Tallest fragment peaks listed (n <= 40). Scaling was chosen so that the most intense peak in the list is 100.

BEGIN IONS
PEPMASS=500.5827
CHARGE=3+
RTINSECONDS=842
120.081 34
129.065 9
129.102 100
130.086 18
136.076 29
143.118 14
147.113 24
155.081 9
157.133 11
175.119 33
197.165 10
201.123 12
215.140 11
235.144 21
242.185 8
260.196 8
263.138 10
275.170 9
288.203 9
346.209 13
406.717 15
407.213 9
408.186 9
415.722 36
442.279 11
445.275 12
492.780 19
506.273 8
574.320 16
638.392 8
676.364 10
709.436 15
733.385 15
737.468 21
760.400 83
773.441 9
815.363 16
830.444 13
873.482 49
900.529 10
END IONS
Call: LAEHEM(ox)PGLM(ox)ALR [high, 90%]
Mods: oxidation on M6 and oxidation on M10; Formula: C63H106N18O20S2; Mass error: -0.6 ppm; Share of listed intensity explained: 13%; Cleavages seen: 4 of 12; Residues whose order the peaks leave open: L1-M6, P7-L9, M10-A11
Peak identities: 175.12 [y1] | 709.44 [y7-CH4SO] | 442.28 [y4-CH4SO] | 157.13 [a2] | 288.20 [y2] | 773.44 [y7] | 506.27 [y4]

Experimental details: The digest was prepared with trypsin. Data were collected with HCD fragmentation on Q Exactive HF.